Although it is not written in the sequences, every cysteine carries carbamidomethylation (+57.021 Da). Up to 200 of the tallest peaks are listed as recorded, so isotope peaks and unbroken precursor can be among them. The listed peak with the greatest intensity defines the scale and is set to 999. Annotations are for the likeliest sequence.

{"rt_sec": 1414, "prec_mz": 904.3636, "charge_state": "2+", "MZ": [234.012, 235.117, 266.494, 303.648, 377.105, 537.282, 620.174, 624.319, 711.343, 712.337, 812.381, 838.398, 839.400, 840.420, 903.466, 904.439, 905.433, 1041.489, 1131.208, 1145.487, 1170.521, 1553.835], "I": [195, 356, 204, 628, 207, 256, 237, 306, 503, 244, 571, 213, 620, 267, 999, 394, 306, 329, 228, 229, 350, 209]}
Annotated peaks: {"537.282": "y4", "624.319": "y5", "711.343": "y6", "812.381": "y7", "1041.489": "y9", "1170.521": "y10", "377.105": "b3", "620.174": "b5-H2O"}
Call: ESCNM(+15.99)ETQTSSTFNR, 90%
Modified residues: oxidation on M5
Molecular formula: C69H110N22O31S2
Precursor error: -1.2 ppm
Bonds covered: 7 of 14
Organism: Homo sapiens
Measured neutral mass: 1806.713 Da
Stretches of unproven order: E1-C3, N4-M5, T7-Q8, T12-R15

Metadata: Species in the dataset: Caenorhabditis elegans and Homo sapiens. Peptides were produced with trypsin as the protease. Data were collected with HCD fragmentation on Q Exactive HF.